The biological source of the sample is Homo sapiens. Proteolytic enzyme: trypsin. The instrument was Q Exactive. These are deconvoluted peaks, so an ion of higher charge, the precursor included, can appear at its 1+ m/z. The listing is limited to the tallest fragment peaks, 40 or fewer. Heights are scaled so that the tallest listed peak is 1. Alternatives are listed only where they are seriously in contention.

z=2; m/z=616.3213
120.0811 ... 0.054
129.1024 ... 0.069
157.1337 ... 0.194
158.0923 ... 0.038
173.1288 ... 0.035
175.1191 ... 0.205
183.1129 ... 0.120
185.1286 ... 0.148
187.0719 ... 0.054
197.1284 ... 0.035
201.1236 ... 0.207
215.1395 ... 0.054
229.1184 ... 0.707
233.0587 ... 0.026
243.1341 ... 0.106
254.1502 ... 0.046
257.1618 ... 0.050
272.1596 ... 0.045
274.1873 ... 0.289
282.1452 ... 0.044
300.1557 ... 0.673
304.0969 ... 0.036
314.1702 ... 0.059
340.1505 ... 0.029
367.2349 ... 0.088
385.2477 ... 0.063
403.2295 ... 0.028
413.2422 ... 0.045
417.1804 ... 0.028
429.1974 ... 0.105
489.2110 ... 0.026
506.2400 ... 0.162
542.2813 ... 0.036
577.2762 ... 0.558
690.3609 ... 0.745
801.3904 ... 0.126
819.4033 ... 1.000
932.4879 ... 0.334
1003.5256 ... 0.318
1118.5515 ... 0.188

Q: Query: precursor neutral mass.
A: Using (m/z − 1.00728) × 2, the mass is 1230.628 Da.

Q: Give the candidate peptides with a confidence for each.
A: LDALEIACEVR
Reliability: 99%

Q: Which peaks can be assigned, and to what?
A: {"int. AL-CO": 157.1337, "y1-NH3+": 158.0923, "y1+": 175.1191, "int. AL": 185.1286, "int. DA": 187.0719, "a2+": 201.1236, "int. LE-CO": 215.1395, "b2+": 229.1184, "int. CE": 233.0587, "int. LE": 243.1341, "y2-NH3+": 257.1618, "a3+": 272.1596, "y2+": 274.1873, "b3-H2O+": 282.1452, "b3+": 300.1557, "int. ACE": 304.0969, "int. ALE": 314.1702, "a4+": 385.2477, "y3+": 403.2295, "b4+": 413.2422, "int. EIAC": 417.1804, "int. DALE": 429.1974, "y4-NH3+": 489.2110, "y4+": 506.2400, "b5+": 542.2813, "y5+": 577.2762, "y6+": 690.3609, "y7-H2O+": 801.3904, "y7+": 819.4033, "y8+": 932.4879, "y9+": 1003.5256, "y10+": 1118.5515}